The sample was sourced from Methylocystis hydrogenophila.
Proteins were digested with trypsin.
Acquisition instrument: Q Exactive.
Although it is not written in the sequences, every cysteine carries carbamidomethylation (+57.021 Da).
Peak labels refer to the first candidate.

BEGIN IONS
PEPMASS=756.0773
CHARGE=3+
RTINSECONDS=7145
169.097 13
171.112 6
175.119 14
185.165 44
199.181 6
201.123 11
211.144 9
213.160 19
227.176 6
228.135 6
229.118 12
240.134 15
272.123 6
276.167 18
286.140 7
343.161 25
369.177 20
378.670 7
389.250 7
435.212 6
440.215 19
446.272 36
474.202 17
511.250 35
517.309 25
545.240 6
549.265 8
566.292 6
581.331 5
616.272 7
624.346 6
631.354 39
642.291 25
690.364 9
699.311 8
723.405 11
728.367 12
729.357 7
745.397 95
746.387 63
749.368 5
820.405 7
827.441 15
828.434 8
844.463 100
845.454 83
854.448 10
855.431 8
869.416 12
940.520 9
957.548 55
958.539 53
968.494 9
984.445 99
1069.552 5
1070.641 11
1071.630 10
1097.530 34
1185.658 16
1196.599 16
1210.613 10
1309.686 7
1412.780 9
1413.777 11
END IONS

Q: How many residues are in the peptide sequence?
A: Its length is 23 residues.

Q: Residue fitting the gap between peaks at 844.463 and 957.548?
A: Spacing 113.085 -> leucine or isoleucine (L/I), residue mass 113.084.

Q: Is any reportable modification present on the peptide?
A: No modification to report.

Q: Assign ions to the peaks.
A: y(1) at 175.119 | y(2) at 276.167 | y(3) at 389.250 | y(4) at 446.272 | y(5) at 517.309 | y(6) at 631.354 | y(7) at 745.397 | y(8) at 844.463 | y(9) at 957.548 | y(10) at 1070.641 | y(11) at 1185.658 | y(14) at 1412.780 | b(2) at 213.160 | b(6) at 581.331 | b(8) at 723.405 | b(9) at 854.448 | b(11) at 968.494 | b(13) at 1196.599 | b(14) at 1309.686 | y(7)-NH3 at 728.367 | y(8)-NH3 at 827.441 | y(9)-NH3 at 940.520 | a(2) at 185.165 | int(PA) at 169.097 | int(GL) at 171.112 | int(IL-CO) at 199.181 | int(LD-CO) at 201.123 | int(IL) at 227.176 | int(GGL) at 228.135 | int(LD) at 229.118 | int(PAA) at 240.134 | int(AAE) at 272.123 | int(GLD) at 286.140 | int(AAEA) at 343.161 | int(PAAE) at 369.177 | int(PAAEA) at 440.215 | int(PAAEAA) at 511.250 | y(14) iso1 at 1413.777

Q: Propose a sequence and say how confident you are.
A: LVPAAEAAMGGLDILVNNAGITR - confident, 99%

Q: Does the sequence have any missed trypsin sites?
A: There are none.

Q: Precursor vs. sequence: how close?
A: The theoretical m/z is 756.0790, which gives an error of -2.2 ppm.

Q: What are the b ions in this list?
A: b2, b6, b8, b9, b11, b13 and b14.